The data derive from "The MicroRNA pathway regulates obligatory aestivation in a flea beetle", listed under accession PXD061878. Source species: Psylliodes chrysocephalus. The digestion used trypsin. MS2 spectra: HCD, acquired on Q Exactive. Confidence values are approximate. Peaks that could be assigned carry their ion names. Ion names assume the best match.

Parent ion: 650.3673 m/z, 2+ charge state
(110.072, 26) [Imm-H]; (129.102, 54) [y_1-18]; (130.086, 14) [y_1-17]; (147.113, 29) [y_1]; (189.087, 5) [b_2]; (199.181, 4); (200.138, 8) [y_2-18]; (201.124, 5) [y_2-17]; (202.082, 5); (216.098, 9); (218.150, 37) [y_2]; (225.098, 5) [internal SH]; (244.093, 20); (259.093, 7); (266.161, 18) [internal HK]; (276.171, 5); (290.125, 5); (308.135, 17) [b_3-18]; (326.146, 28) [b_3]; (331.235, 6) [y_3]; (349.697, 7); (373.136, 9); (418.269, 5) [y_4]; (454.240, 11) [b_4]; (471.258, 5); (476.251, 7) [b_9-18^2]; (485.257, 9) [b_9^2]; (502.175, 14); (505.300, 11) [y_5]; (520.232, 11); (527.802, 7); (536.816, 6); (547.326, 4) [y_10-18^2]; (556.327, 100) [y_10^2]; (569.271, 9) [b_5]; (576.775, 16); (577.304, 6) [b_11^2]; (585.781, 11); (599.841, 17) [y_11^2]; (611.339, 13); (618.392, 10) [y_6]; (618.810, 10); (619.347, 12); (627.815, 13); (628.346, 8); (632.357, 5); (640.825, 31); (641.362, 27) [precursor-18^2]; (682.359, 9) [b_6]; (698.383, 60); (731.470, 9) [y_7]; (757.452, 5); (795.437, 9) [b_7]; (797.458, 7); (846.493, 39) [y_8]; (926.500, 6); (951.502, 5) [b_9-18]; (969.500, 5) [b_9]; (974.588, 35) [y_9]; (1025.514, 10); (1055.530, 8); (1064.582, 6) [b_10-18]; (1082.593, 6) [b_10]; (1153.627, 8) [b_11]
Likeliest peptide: TSHKDILSSIAK
Assignment confidence: near certain
Alternative assignments: none
Modified residues: none
Calculated monoisotopic mass: 1298.7194 Da
Precursor mass error: +0.5 ppm
Intensity explained: 64%
Cleavages seen: 11 of 11
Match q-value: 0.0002
Protein match: ATP synthase subunit alpha (PSYICH_LOCUS15136, A0A9P0DC57)
Residues: 515-526
Order taken from the database: none